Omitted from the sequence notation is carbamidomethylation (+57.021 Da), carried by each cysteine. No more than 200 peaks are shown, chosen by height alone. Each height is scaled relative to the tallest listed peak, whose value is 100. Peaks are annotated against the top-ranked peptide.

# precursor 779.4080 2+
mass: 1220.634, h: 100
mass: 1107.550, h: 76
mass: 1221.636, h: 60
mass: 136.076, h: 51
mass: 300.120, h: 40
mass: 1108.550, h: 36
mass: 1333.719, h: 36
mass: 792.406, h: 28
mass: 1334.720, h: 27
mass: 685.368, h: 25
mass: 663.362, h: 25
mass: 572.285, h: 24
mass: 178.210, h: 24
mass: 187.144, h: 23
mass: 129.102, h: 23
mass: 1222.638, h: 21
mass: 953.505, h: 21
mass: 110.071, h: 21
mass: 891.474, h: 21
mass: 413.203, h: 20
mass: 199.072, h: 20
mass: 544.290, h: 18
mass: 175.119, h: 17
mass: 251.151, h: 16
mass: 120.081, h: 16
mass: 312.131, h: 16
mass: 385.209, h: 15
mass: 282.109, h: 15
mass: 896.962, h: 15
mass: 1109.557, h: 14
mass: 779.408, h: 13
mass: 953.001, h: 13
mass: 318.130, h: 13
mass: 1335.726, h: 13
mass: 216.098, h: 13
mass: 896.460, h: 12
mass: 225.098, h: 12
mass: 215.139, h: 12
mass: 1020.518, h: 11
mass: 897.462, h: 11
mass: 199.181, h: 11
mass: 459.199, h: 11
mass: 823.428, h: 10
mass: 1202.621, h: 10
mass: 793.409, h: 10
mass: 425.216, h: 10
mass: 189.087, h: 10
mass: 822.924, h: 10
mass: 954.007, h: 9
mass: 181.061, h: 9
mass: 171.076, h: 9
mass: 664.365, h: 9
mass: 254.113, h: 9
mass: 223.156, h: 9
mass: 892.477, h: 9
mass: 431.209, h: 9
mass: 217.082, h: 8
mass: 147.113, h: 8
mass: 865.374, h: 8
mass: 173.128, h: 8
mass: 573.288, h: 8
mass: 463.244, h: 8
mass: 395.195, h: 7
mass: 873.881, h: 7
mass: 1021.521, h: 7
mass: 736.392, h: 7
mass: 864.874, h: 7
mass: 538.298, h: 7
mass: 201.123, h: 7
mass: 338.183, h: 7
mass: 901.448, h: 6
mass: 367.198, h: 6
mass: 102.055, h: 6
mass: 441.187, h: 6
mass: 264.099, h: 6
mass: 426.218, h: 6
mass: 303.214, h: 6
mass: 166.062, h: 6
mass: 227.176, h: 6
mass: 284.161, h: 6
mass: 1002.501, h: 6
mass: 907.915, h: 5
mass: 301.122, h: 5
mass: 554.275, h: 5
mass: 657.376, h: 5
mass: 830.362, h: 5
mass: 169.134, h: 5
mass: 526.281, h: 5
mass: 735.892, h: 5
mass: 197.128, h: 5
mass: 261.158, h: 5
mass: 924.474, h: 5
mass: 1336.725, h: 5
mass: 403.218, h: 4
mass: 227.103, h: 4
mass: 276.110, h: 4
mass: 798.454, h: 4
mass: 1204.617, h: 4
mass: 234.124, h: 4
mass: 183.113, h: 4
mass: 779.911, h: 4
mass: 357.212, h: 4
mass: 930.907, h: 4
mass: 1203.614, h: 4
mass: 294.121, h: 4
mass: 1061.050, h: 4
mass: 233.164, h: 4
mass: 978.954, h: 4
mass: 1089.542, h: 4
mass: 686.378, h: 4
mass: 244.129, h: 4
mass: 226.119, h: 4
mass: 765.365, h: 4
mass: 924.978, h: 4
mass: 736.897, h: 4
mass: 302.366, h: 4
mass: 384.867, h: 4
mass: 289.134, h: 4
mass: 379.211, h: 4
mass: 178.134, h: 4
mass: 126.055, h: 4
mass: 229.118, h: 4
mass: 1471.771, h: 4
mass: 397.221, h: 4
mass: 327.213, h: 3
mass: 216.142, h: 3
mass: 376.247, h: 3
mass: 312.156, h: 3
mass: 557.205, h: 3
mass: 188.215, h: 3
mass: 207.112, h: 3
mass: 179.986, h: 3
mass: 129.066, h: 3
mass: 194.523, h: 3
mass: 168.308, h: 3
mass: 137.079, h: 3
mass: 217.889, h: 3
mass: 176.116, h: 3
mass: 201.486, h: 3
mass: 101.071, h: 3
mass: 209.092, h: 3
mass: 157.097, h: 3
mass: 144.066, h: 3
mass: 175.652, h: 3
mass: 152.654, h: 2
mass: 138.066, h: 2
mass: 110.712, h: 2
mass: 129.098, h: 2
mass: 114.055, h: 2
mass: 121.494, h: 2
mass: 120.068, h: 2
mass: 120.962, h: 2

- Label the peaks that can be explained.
  * 175.119 = y1
* 303.214 = y2
* 463.244 = y3
* 663.362 = y5
* 792.406 = y6
* 891.474 = y7
* 1020.518 = y8
* 1107.550 = y9
* 554.275 = y9 2+
* 1220.634 = y10
* 1333.719 = y11
* 735.892 = y12 2+
* 225.098 = b2
* 338.183 = b3
* 538.298 = b5
* 1002.501 = y8-H2O
* 1089.542 = y9-H2O
* 1202.621 = y10-H2O
* 779.408 = prec 2+
* 102.055 = Imm-E
* 110.071 = Imm-H
* 664.365 = y5 isotope
* 736.392 = y12 2+ isotope
* 736.897 = y12 2+ 2nd isotope
* 779.911 = prec 2+ isotope
* 793.409 = y6 isotope
* 892.477 = y7 isotope
* 1021.521 = y8 isotope
* 1108.550 = y9 isotope
* 1109.557 = y9 2nd isotope
* 1203.614 = y10-H2O isotope
* 1204.617 = y10-H2O 2nd isotope
* 1221.636 = y10 isotope
* 1222.638 = y10 2nd isotope
* 1334.720 = y11 isotope
* 1335.726 = y11 2nd isotope
* 1336.725 = y11 3rd isotope

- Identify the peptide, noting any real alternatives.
  - SHILSEVESICKR 99%

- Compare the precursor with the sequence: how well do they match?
  With a calculated m/z of 779.4063, the error comes to +2.2 ppm.